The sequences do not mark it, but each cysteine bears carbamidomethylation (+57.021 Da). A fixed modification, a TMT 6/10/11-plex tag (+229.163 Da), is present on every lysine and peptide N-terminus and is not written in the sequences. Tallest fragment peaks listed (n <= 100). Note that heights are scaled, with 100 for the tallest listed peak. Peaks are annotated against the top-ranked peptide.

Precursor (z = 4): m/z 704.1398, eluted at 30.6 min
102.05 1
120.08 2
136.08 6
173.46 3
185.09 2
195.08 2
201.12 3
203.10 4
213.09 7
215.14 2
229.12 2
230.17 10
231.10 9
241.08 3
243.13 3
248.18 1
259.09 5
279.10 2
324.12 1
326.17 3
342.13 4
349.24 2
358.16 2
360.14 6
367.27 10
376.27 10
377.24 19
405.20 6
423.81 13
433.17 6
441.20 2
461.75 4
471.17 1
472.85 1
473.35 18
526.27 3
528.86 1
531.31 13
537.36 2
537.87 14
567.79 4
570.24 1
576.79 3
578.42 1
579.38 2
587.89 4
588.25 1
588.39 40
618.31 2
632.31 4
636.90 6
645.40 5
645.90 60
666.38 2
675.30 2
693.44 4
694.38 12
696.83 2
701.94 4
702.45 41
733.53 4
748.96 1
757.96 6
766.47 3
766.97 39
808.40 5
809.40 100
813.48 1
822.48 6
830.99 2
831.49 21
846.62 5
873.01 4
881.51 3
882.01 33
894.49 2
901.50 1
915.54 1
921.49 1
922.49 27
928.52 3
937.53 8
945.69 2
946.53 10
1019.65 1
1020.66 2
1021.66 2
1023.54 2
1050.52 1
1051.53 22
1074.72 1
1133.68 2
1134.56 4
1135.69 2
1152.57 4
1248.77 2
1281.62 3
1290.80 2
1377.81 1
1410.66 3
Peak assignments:
m/z 376.27: y(1)+ +K
m/z 733.53: y(2)+ +K
m/z 367.27: y(2)++
m/z 846.62: y(3)+ +L
m/z 423.81: y(3)++
m/z 945.69: y(4)+ +V
m/z 473.35: y(4)++
m/z 1074.72: y(5)+ +E
m/z 537.87: y(5)++
m/z 588.39: y(6)++ +T
m/z 1290.80: y(7)+ +D
m/z 645.90: y(7)++
m/z 702.45: y(8)++ +L
m/z 766.97: y(9)++ +E
m/z 831.49: y(10)++ +E
m/z 882.01: y(11)++ +T
m/z 946.53: y(12)++ +E
m/z 377.24: b(1)+ +F
m/z 531.31: b(3)+ +PG
m/z 694.38: b(4)+ +Y
m/z 809.40: b(5)+ +D
m/z 922.49: b(6)+ +I
m/z 1051.53: b(7)+ +E
m/z 1152.57: b(8)+ +T
m/z 1281.62: b(9)+ +E
m/z 1410.66: b(10)+ +E
m/z 528.86: y(5)-H2O++
m/z 636.90: y(7)-H2O++
m/z 693.44: y(8)-H2O++
m/z 757.96: y(9)-H2O++
m/z 822.48: y(10)-H2O++
m/z 873.01: y(11)-H2O++
m/z 937.53: y(12)-H2O++
m/z 1134.56: b(8)-H2O+
m/z 349.24: a(1)+
m/z 666.38: a(4)+
m/z 894.49: a(6)+
m/z 1023.54: a(7)+
m/z 201.12: int. DI-CO
m/z 203.10: int. ET-CO
m/z 213.09: int. ET-H2O
m/z 215.14: int. IE-CO
m/z 229.12: int. DI
m/z 231.10: int. ET
m/z 241.08: int. EE-H2O
m/z 243.13: int. IE
m/z 259.09: int. EE
m/z 279.10: int. YD
m/z 342.13: int. ETE-H2O
m/z 358.16: int. DIE
m/z 360.14: int. ETE
m/z 433.17: int. PGYD
m/z 675.30: int. PGYDIE
m/z 102.05: E immonium
m/z 120.08: F immonium
m/z 136.08: Y immonium
m/z 230.17: cleaved tag
Peptide call: FPGYDIETEELDTEVLKK 0.99
Modifications: only the fixed ones
Molecular formula: C120[13C]12H208N23[15N]3O40
Monoisotopic mass: 2812.5355 Da
Mass error: -1.9 ppm
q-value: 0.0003
Source protein: Large ribosomal subunit protein uL18 (HT_0063640, G0SEG2)
Protein's organism: Chaetomium thermophilum
Measured neutral mass: 2812.530 Da
Stretches of unproven order: P2-G3

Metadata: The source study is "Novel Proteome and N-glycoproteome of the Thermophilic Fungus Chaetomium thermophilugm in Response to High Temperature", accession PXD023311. The sample was obtained from Thermochaetoides thermophila. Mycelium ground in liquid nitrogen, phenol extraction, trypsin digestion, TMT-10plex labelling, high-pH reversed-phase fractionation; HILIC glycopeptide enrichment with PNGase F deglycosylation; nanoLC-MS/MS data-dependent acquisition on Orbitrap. Protease for the digest: trypsin. The mass spectrometer used was Q Exactive Plus, with HCD as the fragmentation method.